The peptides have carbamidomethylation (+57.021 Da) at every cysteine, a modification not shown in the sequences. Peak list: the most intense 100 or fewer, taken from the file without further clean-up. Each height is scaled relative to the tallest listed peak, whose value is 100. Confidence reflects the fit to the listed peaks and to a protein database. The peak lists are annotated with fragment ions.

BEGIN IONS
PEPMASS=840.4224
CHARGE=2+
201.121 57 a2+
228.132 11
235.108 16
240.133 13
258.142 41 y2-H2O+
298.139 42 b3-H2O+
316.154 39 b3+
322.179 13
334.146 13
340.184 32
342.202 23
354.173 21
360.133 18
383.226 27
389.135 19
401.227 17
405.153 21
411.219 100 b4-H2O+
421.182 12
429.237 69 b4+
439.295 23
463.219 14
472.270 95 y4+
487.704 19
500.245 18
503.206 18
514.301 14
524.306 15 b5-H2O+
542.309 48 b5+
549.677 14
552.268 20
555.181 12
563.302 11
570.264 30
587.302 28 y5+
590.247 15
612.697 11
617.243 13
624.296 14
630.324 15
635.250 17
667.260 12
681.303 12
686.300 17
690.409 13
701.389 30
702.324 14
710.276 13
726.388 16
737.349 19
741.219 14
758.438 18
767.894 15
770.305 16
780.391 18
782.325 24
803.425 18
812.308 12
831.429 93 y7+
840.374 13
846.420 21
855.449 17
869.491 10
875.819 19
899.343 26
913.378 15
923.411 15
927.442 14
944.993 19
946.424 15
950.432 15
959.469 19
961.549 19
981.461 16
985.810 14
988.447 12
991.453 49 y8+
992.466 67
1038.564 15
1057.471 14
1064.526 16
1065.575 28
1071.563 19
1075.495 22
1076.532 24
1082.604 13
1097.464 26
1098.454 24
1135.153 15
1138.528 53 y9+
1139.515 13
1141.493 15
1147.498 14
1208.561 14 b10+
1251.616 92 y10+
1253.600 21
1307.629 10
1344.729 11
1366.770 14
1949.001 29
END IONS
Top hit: DISILFCMLDPVEK (99%)
Modified residues: only the fixed ones; Molecular formula: C75H122N16O23S2; Calculated mass: 1678.8310 Da; Share of listed intensity explained: 36%; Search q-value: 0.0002; Species: Mus musculus; Observed mass: 1678.830 Da

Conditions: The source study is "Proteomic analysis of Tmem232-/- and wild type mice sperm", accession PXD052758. The sample derives from Mus musculus. Experimental condition: material: sperm from caudal epididymis; time: 8 weeks old; multiplexed genotypes: Tmem232 knockout and wild type. Protein digestion was performed with trypsin. Acquisition instrument: timsTOF Pro. Note that fragments of known charge are reported as if singly charged.